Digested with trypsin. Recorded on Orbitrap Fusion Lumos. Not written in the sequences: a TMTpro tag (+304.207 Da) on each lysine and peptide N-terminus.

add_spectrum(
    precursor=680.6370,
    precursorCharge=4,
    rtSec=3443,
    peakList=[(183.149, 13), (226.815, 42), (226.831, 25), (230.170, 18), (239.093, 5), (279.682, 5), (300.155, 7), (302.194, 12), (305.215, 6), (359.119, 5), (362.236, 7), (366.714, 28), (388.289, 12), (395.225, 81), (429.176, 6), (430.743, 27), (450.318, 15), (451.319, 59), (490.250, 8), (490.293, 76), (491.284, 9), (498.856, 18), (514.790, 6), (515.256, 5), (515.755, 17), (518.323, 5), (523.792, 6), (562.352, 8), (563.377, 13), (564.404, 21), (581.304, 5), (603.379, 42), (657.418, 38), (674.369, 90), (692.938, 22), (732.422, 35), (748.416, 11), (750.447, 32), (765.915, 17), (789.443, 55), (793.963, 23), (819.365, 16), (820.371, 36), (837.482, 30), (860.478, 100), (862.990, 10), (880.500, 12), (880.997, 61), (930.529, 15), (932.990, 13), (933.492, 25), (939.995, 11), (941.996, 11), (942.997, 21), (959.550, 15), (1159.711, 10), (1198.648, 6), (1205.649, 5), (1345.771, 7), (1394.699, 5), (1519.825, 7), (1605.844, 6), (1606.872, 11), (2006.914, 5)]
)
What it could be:
#1 GQIEGAVSSSDASTEKLK (prob. 99%)
Mods: only the fixed ones
Calculated mass: 2718.5221 Da
Error: -1.2 ppm
Bond coverage: 16 of 17
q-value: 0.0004
Precursor neutral mass: 2718.519 Da
Stretches of unproven order: S13-T14
Identified fragments: {"451.32": "y1", "564.40": "y2", "498.86": "y3 2+", "563.38": "y4 2+", "657.42": "y6 2+", "692.94": "y7 2+", "750.45": "y8 2+", "793.96": "y9 2+", "837.48": "y10 2+", "881.00": "y11 2+", "930.53": "y12 2+", "362.24": "b1", "490.29": "b2", "603.38": "b3", "732.42": "b4", "789.44": "b5", "860.48": "b6", "959.55": "b7", "300.16": "int IEG", "562.35": "int EK", "305.22": "cleaved tag"}